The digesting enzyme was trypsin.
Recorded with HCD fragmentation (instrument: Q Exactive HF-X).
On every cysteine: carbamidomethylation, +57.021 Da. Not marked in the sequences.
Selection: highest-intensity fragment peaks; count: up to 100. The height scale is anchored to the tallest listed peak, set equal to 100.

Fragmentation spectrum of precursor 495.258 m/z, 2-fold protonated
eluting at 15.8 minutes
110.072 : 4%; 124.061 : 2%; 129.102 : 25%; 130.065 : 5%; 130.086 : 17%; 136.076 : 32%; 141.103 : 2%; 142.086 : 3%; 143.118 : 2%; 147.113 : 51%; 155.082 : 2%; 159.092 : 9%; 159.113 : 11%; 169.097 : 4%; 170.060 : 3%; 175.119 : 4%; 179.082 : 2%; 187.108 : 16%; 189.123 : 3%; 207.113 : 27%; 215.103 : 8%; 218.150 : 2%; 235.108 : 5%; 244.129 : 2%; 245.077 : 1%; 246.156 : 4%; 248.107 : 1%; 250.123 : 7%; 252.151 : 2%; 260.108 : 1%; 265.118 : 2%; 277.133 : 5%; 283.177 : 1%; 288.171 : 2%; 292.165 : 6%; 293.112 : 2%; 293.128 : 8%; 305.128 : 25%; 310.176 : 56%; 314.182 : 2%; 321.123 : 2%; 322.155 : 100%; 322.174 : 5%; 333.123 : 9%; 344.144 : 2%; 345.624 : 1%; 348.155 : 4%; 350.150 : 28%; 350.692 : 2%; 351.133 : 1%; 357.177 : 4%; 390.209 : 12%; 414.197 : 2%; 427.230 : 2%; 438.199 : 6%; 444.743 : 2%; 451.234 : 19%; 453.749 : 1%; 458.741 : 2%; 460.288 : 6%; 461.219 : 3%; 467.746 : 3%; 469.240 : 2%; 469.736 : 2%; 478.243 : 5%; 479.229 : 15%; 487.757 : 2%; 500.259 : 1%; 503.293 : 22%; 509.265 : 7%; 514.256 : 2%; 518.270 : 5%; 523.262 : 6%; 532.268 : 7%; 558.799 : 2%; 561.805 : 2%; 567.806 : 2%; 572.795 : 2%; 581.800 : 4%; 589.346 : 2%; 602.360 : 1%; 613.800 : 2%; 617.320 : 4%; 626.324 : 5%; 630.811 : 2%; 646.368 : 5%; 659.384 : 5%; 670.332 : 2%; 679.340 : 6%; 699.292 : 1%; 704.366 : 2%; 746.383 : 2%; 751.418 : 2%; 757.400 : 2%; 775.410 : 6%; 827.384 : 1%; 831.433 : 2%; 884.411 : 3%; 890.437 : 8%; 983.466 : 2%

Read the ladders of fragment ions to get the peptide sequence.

Precursor neutral mass is 988.501 Da (m/z 495.258, charge state 2+).

y series, C-terminal residue first, counted from water plus a proton (19.018):
y1 147.113: +128.095 = K
y2 218.150: +71.037 = A
y? 460.288: +242.138 = a gap that could be E + L/I, or K + N
y? 646.368: +186.080 = W
y? 775.410: +129.042 = E
y? 890.437: +115.027 = D
What remains between the final y ion and the whole peptide (MH+)? 99.07 = V

The b ladder begins at 1.007 (a proton) and is read from the N-terminus:
b2 215.103: +214.096 = a gap that could be D + V
b3 344.144: +129.041 = E

These steps get as far as VDEW(242.138 Da)AK, leaving the gaps open.

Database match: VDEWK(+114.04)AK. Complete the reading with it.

- K(+114.04): calculated 242.138, observed 242.138
Total: 988.498 Da calculated, 988.501 Da from the precursor.

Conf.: confident
Fragment matches: 129.102 (y1-H2O), 130.086 (y1-NH3), 147.113 (y1), 159.092 (imm. W), 187.108 (a2), 215.103 (b2), 218.150 (y2), 344.144 (b3), 460.288 (y3), 646.368 (y4), 757.400 (y5-H2O), 775.410 (y5), 890.437 (y6)